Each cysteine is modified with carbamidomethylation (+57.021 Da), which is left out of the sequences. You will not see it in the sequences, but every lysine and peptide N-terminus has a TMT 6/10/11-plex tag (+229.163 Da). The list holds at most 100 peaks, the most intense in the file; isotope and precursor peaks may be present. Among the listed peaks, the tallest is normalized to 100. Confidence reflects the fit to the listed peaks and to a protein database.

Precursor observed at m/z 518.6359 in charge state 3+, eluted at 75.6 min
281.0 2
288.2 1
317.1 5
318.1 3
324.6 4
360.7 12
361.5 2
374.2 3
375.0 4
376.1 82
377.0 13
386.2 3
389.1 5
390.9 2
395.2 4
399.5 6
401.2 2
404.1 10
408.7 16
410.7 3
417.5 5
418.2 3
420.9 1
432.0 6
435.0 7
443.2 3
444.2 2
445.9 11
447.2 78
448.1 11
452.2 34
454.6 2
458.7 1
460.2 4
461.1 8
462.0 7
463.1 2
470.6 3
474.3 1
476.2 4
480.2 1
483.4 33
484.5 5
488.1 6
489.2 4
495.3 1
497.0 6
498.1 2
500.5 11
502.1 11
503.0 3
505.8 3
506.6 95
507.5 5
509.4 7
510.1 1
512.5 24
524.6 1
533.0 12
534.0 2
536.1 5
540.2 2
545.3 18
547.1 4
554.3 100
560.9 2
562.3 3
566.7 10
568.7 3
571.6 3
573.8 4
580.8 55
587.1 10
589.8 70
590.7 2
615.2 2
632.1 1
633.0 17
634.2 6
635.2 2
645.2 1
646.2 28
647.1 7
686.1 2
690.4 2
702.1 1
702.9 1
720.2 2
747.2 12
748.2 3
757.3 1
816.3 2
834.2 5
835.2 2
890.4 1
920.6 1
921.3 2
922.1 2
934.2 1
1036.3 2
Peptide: FVAVTSSN[Deamidated]AAK
Confidence: good, 95%
Other possibilities: none in contention
Modified residues: deamidation on N8
Error: -0.5 ppm
Share of listed intensity explained: 53%
Bond coverage: 8 of 10
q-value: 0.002
Protein match: Dihydropyrimidinase-related protein 5 (Dpysl5, Q9EQF6)
Protein positions: 373-383
Residues whose order the peaks leave open: F1-V2, N8-A9
Fragment matches:
- b(9) 2+, 554.3
- y(1), 376.1
- y(2), 447.2
- b(10) 2+ or y(10) 2+, 589.8
- b(7)-H2O 2+, 452.2
- b(4), 646.2
- p-H2O 3+, 512.5
- b(9)-H2O 2+, 545.3
- y(4), 633.0
- b(6)-H2O 2+, 408.7
- b(5), 747.2
- y(5) 2+, 360.7
- y(6) 2+, 404.1
- b(4) isotope, 647.1
- y(4) isotope, 634.2
- b(6), 834.2
- b(2), 476.2
- b(3), 547.1
- b(5) isotope, 748.2
- y(7) 2+, 454.6
- b(6) isotope, 835.2
- y(5), 720.2

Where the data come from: Derived from Mus musculus. Protein cleavage by trypsin. Fragmentation by CID. Fragment tolerance: 0.5 m/z.